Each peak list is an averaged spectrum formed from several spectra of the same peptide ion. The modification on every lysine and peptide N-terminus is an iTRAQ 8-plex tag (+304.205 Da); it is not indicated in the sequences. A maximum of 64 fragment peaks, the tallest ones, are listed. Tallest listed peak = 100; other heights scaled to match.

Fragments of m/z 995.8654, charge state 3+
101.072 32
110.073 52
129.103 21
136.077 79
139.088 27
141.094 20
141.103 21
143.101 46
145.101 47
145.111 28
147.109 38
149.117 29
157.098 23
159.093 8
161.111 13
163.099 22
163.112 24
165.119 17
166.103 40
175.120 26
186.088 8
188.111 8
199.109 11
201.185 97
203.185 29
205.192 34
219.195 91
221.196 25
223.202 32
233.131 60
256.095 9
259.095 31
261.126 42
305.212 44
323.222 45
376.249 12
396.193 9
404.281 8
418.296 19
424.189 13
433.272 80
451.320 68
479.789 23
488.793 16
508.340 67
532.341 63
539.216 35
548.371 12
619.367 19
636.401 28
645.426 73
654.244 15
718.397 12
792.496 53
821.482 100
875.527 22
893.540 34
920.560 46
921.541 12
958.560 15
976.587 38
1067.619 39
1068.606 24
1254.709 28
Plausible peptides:
* QVLFTTPYYDN[+0.9840]SALFVGQQGK | near certain, 99%
Modified residues: deamidation on N11; Calculated monoisotopic mass: 2984.5745 Da; Stretches of unproven order: T6-Y8, Y9-L14, F15-V16, G17-Q18
Explained peaks: 101.072 Q immonium | 136.077 Y immonium | 305.212 cleaved tag | 424.189 internal PYY | 433.272 b1 | 451.320 y1 | 508.340 y2 | 532.341 b2 | 539.216 internal PYYD | 636.401 y3 | 645.426 b3 | 654.244 internal PYYDN[+0.9840] | 718.397 y11-H2O++ | 792.496 b4 | 821.482 y5 | 875.527 b5-H2O | 893.540 b5 | 976.587 b6-H2O | 1067.619 y7 | 1068.606 y7 isotope | 1254.709 b8

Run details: The analysed material came from Escherichia coli. Peptide fragmentation: HCD.